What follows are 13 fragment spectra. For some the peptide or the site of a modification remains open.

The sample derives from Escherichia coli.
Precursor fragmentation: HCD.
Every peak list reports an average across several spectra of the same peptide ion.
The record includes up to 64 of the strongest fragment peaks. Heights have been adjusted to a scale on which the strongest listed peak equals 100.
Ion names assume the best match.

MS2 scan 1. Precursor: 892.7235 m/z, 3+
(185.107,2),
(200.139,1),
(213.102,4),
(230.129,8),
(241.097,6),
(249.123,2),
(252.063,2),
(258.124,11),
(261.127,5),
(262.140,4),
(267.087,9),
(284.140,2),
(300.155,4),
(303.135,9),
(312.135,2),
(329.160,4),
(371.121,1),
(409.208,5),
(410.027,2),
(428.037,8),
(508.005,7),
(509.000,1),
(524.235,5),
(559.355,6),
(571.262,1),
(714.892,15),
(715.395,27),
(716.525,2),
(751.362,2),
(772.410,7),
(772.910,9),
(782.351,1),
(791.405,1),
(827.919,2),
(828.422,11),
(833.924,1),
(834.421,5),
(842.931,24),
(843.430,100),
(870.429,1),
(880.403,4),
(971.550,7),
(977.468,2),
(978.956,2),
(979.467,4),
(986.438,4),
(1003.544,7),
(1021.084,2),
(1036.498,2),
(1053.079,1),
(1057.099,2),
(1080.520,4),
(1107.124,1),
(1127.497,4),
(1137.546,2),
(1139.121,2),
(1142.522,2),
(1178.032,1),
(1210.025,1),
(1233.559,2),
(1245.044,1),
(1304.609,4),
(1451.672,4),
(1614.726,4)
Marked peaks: 230.13 a2 | 258.12 b2 | 262.14 y2 | 329.16 b3 | 409.21 y3 | 524.24 y4 | 751.36 y6 | 880.40 y7 | 978.96 y16^2 | 979.47 y8 | 1080.52 y9 | 1178.03 y20-64^2 | 1210.03 y20^2 | 1304.61 y11 | 1451.67 y12 | 1614.73 y13
Candidate peptides:
* WAAEDM(+15.99)N(+0.98)NLYFSHTVENIDFDK - 50%
* WAAEDM(+15.99)NN(+0.98)LYFSHTVENIDFDK - 50%

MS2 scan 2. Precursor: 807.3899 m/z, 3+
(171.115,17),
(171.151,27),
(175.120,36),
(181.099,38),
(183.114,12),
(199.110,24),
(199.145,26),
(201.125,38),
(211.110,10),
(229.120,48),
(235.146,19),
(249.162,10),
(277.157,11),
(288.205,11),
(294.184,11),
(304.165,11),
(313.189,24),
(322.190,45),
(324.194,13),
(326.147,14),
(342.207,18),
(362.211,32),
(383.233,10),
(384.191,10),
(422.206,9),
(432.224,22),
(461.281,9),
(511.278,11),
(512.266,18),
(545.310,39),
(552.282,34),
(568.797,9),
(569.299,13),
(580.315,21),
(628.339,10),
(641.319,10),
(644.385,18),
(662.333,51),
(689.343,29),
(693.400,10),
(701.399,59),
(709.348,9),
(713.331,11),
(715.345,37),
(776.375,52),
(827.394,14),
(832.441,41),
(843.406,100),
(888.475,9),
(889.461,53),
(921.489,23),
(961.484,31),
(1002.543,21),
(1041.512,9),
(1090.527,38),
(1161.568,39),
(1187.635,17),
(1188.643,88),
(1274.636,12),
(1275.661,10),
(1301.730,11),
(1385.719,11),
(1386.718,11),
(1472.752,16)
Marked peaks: 171.15 a2 | 175.12 y1 | 199.15 b2 | 322.19 y2 | 362.21 b3 | 384.19 int PTGQ | 461.28 b4 | 662.33 y5 | 776.38 y6 | 889.46 y7 | 1002.54 y8 | 1187.64 y10 | 1385.72 y12 | 1386.72 y12+i
Candidate peptides:
* VVYVC(+57.02)SPN(+0.98)N(+0.98)PTGQLINPQDFR - 90%
* VVYVC(+57.02)SPNN(+0.98)PTGQ(+0.98)LINPQDFR - 5%

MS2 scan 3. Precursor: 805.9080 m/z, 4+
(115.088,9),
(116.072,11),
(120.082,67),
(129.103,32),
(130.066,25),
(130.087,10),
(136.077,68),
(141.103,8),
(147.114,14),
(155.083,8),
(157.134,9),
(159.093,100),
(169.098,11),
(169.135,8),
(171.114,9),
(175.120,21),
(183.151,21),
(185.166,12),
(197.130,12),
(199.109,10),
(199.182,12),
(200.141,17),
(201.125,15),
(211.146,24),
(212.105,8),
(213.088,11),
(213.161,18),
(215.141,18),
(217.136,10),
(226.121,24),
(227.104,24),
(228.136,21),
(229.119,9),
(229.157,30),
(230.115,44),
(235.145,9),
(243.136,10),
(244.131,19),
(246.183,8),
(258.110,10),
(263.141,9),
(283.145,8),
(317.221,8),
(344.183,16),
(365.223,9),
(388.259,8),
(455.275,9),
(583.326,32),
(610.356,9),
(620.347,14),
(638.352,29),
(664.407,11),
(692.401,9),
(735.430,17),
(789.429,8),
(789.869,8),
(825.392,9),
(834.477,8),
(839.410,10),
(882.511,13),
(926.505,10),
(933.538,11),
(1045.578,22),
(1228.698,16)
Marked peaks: 120.08 immonium F | 129.10 y1-18 | 130.09 y1-17 | 136.08 immonium Y | 147.11 y1 | 159.09 immonium W | 229.16 y2-17 | 246.18 y2 | 317.22 y3 | 388.26 y4 | 664.41 y6 | 789.87 b14^2 | 825.39 b15^2 | 839.41 b7 | 882.51 y8 | 1045.58 y9
Candidate peptides:
* YGFDISRPAQN(+0.98)AQEAVQWLYFAYLAAVK - 80%

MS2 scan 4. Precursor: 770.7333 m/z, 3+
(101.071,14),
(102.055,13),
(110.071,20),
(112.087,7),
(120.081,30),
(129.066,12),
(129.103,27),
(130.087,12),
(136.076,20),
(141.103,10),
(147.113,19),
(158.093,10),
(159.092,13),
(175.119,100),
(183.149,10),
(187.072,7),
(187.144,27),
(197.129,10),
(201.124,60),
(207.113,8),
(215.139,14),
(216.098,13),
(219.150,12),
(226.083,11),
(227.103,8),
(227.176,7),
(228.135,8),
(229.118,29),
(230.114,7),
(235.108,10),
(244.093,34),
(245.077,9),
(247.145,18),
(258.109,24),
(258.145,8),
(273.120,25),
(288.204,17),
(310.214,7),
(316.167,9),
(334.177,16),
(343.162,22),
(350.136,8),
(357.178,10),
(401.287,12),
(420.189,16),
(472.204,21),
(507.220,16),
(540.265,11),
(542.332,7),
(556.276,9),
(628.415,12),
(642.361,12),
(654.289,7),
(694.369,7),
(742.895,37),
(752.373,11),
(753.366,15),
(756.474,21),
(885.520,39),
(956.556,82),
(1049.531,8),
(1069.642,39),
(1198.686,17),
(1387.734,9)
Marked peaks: 101.07 a2 | 102.06 immonium E | 129.07 b2 | 159.09 immonium W | 230.11 a3 | 258.11 b3 | 694.37 y13^2 | 742.90 y14^2 | 1049.53 y10 | 1387.73 y13
Candidate peptides:
* AGEITWPAPPIQVSAQPQAAQK + a sodium ion in place of a proton (+21.982 Da) (site open) - 60%

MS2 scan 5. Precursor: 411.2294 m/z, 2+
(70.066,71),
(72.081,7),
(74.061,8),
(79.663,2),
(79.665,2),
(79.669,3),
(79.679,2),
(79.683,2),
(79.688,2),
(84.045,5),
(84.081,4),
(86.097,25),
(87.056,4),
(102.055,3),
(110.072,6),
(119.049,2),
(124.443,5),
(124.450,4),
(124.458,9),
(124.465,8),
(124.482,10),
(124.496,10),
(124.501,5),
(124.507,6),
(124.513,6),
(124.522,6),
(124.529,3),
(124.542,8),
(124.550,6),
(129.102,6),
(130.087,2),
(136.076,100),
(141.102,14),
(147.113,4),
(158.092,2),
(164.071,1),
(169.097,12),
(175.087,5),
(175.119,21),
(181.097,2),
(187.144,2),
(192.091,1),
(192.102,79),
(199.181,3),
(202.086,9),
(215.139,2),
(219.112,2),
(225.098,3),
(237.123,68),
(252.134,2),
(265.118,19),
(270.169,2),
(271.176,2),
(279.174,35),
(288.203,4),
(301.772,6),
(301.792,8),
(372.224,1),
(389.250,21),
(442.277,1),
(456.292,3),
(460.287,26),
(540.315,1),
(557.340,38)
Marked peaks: 70.07 immonium P | 74.06 immonium T | 86.10 immonium L/I | 136.08 immonium Y | 141.10 int PA-28 | 158.09 y1-17 | 169.10 int PA | 175.12 y1 | 187.14 int TI-28 | 215.14 int TI | 237.12 a2 | 265.12 b2 | 270.17 y5-18^2 | 271.18 y2-17 | 279.17 y5^2 | 288.20 y2 | 372.22 y3-17 | 389.25 y3 | 442.28 y4-18 | 460.29 y4 | 540.32 y5-17 | 557.34 y5
Candidate peptides:
* YTPATIR - 99%

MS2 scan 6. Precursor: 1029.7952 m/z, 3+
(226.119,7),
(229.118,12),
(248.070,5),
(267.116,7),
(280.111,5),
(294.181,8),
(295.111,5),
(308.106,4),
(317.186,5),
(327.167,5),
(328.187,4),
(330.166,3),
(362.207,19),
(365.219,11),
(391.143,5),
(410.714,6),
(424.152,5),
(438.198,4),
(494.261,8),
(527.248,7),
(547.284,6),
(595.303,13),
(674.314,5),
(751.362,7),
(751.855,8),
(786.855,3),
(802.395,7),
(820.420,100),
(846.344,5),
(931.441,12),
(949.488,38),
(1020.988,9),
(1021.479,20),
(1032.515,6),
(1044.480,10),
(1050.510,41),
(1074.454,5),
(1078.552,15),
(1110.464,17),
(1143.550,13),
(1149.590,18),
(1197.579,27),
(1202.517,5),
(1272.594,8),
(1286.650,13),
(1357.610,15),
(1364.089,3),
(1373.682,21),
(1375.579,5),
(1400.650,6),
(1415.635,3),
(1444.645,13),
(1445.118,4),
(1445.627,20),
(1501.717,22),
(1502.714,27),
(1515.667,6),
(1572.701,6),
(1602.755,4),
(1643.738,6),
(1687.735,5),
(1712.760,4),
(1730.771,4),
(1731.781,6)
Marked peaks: 226.12 int PQ | 229.12 int VE | 248.07 int SC(+57.02) | 267.12 int YM-28 | 280.11 int C(+57.02)F-28 | 294.18 y2 | 295.11 int YM | 308.11 int C(+57.02)F | 327.17 int PQT | 362.21 b3 | 365.22 y3 | 410.71 y7^2 | 424.15 int YME | 494.26 y4 | 527.25 int PQTEA | 595.30 y5 | 674.31 int PQTEAF | 786.86 b14^2 | 820.42 y7 | 1044.48 b9 | 1050.51 y9 | 1143.55 b10 | 1197.58 y10 | 1272.59 b11 | 1357.61 y11 | 1400.65 b12 | 1444.65 y12 | 1445.12 y25^2 | 1445.63 y12+i | 1515.67 y13 | 1572.70 b14 | 1643.74 b15 | 1687.74 y15 | 1712.76 b16-18 | 1730.77 b16 | 1731.78 b16+i
Candidate peptides:
* VVYMEN(+0.98)GHIVEQGDASC(+57.02)FTEPQTEAFK - 99%

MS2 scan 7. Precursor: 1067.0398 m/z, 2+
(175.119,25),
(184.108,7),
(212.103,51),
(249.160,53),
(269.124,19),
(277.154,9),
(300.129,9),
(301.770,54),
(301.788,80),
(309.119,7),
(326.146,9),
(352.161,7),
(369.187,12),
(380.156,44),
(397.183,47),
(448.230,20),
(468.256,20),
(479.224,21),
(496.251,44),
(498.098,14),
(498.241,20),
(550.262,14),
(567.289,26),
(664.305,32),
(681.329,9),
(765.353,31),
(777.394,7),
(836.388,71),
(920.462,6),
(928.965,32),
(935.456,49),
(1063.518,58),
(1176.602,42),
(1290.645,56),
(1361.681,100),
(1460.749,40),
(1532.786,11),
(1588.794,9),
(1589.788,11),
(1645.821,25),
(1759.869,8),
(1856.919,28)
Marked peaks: 175.12 y1 | 184.11 int PN-28 | 212.10 int PN | 249.16 a2 | 269.12 int PNG | 277.15 b2 | 300.13 int NGGA | 326.15 int PNGG | 397.18 int PNGGA | 448.23 y3 | 496.25 int PNGGAV | 664.31 y5 | 765.35 y6 | 836.39 y7 | 928.97 y18^2 | 935.46 y8 | 1063.52 y9 | 1176.60 y10 | 1290.65 y11 | 1361.68 y12 | 1460.75 y13 | 1588.79 y15 | 1589.79 y15+i | 1645.82 y16 | 1759.87 y17 | 1856.92 y18
Candidate peptides:
* YIPNGGAVANLQVATSESWR - 99%

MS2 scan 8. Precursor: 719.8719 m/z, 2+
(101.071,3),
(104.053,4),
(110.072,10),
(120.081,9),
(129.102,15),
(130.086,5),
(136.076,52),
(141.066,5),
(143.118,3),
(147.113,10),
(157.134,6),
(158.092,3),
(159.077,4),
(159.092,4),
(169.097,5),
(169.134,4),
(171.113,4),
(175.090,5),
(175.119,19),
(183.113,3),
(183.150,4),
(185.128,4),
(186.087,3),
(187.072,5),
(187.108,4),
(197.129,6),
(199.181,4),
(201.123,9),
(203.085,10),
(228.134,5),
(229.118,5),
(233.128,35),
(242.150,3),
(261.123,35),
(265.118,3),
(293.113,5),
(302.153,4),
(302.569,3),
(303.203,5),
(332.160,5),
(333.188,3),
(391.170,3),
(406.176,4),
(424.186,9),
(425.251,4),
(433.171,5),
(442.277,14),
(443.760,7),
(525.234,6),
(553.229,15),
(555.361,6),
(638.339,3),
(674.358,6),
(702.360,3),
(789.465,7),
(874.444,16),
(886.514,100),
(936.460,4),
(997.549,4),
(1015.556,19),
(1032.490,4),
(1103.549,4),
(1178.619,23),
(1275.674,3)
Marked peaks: 136.08 immonium Y | 143.12 int VA-28 | 158.09 y1-17 | 169.10 int PA | 169.13 int PV-28 | 171.11 int VA | 175.12 y1 | 197.13 int PV | 233.13 a2 | 261.12 b2 | 265.12 int YE-28 | 293.11 int YE | 332.16 int PAY | 406.18 b3-18 | 424.19 b3 | 425.25 y4-17 | 442.28 y4 | 443.76 y8^2 | 525.23 a4 | 553.23 b4 | 555.36 y5 | 638.34 y11^2 | 789.47 y7 | 886.51 y8 | 997.55 y9-18 | 1015.56 y9 | 1178.62 y10 | 1275.67 y11
Candidate peptides:
* YPYEPAYLPVAR - 99%

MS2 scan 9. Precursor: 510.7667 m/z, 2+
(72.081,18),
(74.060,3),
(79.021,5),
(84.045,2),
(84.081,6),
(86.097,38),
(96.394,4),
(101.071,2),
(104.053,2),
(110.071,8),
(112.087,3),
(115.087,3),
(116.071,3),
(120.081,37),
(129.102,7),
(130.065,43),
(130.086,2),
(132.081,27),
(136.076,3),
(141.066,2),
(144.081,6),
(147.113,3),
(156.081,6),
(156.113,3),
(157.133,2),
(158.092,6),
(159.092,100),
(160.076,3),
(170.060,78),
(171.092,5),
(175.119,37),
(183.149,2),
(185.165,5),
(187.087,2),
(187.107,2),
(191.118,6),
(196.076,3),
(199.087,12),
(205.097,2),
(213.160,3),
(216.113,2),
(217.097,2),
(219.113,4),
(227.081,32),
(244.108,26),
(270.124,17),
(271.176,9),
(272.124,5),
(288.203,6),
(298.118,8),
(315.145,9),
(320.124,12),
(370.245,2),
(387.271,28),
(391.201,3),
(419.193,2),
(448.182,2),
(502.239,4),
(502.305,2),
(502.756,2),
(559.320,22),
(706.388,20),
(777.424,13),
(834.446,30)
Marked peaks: 72.08 immonium V | 86.10 immonium L/I | 112.09 immonium R-17 | 120.08 immonium F | 158.09 y1-17 | 159.09 immonium W | 175.12 y1 | 185.17 int VI-28 | 191.12 int AF-28 | 205.10 int FG | 213.16 int VI | 216.11 a2 | 219.11 int AF | 244.11 b2 | 271.18 y2-17 | 272.12 int GDV | 288.20 y2 | 315.15 b3 | 320.12 int FGD | 370.25 y3-17 | 387.27 y3 | 419.19 int FGDV | 559.32 y5 | 706.39 y6 | 777.42 y7 | 834.45 y8
Candidate peptides:
* WGAFGDVIR - 99%

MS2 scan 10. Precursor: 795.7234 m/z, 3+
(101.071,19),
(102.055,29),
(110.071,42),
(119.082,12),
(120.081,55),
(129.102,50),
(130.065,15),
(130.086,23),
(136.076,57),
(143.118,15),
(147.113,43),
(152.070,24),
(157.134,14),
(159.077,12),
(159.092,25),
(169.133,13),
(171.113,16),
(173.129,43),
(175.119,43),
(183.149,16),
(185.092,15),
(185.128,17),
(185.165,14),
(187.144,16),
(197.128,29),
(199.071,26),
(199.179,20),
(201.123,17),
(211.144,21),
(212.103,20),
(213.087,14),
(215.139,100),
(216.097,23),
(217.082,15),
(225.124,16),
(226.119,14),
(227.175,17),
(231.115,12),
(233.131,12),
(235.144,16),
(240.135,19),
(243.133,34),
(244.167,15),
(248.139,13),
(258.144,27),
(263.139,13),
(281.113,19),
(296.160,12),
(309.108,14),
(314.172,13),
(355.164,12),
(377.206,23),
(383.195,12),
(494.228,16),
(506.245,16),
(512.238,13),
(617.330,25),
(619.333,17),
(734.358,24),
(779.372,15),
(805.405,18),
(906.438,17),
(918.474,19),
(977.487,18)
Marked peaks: 102.06 a1 | 129.10 y1-18 | 130.07 y2-17^2 | 130.09 y1-17 | 136.08 immonium Y | 147.11 y1 | 215.14 a2 | 225.12 b2-18 | 243.13 b2 | 258.14 y2-18 | 296.16 b3-18 | 314.17 b3 | 377.21 y3 | 383.20 b4-18 | 506.25 y4 | 512.24 b5-18 | 619.33 y5 | 734.36 y6 | 805.41 y7 | 906.44 y8 | 977.49 y9
Candidate peptides:
* ELASEVGSL(+15.99)LTYEATADLETEK - 90%

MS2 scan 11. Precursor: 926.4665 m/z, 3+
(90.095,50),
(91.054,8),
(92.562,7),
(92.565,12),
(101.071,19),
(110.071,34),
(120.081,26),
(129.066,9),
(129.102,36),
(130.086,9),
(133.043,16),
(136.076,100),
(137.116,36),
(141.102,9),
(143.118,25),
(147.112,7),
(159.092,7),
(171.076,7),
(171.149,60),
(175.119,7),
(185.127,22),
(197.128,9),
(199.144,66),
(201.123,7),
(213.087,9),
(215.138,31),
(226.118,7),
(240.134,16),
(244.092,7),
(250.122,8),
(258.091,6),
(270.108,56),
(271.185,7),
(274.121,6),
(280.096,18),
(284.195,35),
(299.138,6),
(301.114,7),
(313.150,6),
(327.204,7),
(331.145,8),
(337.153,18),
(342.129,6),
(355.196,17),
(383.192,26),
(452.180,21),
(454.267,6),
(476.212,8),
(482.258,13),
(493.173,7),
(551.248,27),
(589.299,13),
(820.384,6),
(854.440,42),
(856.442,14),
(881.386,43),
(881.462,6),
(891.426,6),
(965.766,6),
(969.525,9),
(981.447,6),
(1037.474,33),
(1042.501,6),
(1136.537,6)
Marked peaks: 101.07 immonium Q | 129.10 y1-18 | 130.09 y1-17 | 133.04 immonium C(cam) | 136.08 immonium Y | 147.11 y1 | 171.15 a2 | 199.14 b2 | 226.12 int APG | 250.12 y2 | 270.11 int PGD | 301.11 int GDQ | 327.20 int VAVG | 331.15 int GC(+57.02)I | 337.15 y3 | 383.19 int PGDL | 452.18 y4 | 482.26 int PGDLV | 551.25 y5 | 881.39 y8 | 1037.47 y10 | 1136.54 y11
Candidate peptides:
* VVAVGDQVEKYAPGDLVGVGC(+57.02)IVDSCK - 90%

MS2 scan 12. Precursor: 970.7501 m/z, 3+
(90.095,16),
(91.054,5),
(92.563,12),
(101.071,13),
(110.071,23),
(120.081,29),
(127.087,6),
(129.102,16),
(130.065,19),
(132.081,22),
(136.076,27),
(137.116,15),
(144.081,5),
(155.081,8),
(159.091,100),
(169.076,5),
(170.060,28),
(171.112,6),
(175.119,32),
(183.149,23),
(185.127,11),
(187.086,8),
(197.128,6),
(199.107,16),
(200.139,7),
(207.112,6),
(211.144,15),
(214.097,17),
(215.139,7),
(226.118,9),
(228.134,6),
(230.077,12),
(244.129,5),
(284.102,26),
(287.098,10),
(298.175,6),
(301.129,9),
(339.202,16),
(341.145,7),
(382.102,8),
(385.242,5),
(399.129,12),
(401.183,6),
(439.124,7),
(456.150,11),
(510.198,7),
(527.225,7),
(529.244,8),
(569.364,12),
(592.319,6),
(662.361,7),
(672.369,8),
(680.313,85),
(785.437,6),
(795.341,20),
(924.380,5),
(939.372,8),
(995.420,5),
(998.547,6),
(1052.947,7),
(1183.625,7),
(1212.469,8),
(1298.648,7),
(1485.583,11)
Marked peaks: 101.07 immonium Q | 110.07 immonium H | 120.08 immonium F | 159.09 immonium W | 171.11 int LG | 175.12 y1 | 183.15 int PI-28 | 211.14 int PI | 226.12 int GVS-18 | 230.08 int ND | 244.13 int GVS | 284.10 b2-17 | 287.10 int NDG | 301.13 b2 | 339.20 int PIQ | 399.13 b3-17 | 456.15 b4-17 | 680.31 y5 | 795.34 y6 | 924.38 y7 | 939.37 y17-17^2 | 995.42 y8 | 1052.95 y19^2 | 1212.47 y10 | 1485.58 y13
Candidate peptides:
* WNDGVSFPIQSGHGCLGC(+57.02)AEN(+0.98)GFWDR - 90%

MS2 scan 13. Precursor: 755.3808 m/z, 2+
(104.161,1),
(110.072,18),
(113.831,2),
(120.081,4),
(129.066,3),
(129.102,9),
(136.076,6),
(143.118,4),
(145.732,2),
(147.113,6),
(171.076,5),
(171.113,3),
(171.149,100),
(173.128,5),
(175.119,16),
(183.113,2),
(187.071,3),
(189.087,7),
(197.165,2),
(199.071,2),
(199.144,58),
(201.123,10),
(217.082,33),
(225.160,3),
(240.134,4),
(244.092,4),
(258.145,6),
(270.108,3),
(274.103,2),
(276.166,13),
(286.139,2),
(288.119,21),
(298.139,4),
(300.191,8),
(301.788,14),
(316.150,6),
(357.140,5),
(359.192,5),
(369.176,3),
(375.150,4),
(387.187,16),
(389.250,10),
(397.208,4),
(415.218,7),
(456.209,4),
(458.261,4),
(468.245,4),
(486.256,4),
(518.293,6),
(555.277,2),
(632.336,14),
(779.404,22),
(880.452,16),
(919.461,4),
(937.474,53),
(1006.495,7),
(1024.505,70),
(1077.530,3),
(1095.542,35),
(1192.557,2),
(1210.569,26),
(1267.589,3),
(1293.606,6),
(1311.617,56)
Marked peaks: 120.08 immonium F | 171.15 a2 | 173.13 int VT-28 | 175.12 y1 | 183.11 int VT-18 | 187.07 int DA | 189.09 int TD-28 | 199.07 int TD-18 | 199.14 b2 | 201.12 int VT | 217.08 int TD | 244.09 int NE | 270.11 int TDA-18 | 274.10 int DAS | 276.17 y2 | 288.12 int TDA | 298.14 int VTD-18 | 300.19 b3 | 316.15 int VTD | 375.15 int TDAS | 387.19 int VTDA | 389.25 y3 | 397.21 b4-18 | 415.22 b4 | 458.26 a5 | 468.25 b5-18 | 486.26 b5 | 518.29 y4 | 555.28 b6-18 | 632.34 y5 | 779.40 y6 | 880.45 y7 | 919.46 y8-18 | 937.47 y8 | 1006.50 y9-18 | 1024.51 y9 | 1077.53 y10-18 | 1095.54 y10 | 1192.56 y11-18 | 1210.57 y11 | 1293.61 y12-18 | 1311.62 y12
Candidate peptides:
* VVTDASGTFNEITR - 99%